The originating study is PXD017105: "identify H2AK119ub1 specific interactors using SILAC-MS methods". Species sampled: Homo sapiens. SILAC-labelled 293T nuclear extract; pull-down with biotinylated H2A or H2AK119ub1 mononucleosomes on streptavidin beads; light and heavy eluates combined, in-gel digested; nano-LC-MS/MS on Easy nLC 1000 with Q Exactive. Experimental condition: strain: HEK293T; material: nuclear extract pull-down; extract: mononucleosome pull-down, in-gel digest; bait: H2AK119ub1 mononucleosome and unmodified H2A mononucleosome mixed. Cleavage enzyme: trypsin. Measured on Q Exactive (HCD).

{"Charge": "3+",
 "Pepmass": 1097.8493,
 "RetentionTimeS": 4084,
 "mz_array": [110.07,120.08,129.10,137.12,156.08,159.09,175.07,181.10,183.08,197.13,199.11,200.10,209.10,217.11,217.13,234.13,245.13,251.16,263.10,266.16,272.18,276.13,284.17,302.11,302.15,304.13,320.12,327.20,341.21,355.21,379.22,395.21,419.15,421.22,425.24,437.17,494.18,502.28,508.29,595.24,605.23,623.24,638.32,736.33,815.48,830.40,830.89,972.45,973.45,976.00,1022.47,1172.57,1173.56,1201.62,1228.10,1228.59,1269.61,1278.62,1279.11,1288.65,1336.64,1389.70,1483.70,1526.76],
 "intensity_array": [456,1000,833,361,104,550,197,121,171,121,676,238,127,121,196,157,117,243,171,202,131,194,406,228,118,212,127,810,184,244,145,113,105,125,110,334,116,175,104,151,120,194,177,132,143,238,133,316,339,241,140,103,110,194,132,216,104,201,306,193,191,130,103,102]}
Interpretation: SSFDWLTGSSTD(cam)PLVDHTSPSSDSLLFAHK
Match confidence: 35%
Other possibilities: anything else (confidence 65%)
Annotation:
110.07 → imm(H)
120.08 → imm(F)
129.10 → y1-H2O
159.09 → imm(W)
175.07 → b2
266.16 → y2-H2O
284.17 → y2
304.13 → b3-H2O
355.21 → y3
419.15 → b4-H2O
437.17 → b4
502.28 → y4
605.23 → b5-H2O
623.24 → b5
736.33 → b6
815.48 → y7
976.00 → y18²⁺
1201.62 → y11
1228.10 → y23²⁺
1269.61 → y24-H2O²⁺
1278.62 → y24²⁺
1288.65 → y12
1389.70 → y13
1526.76 → y14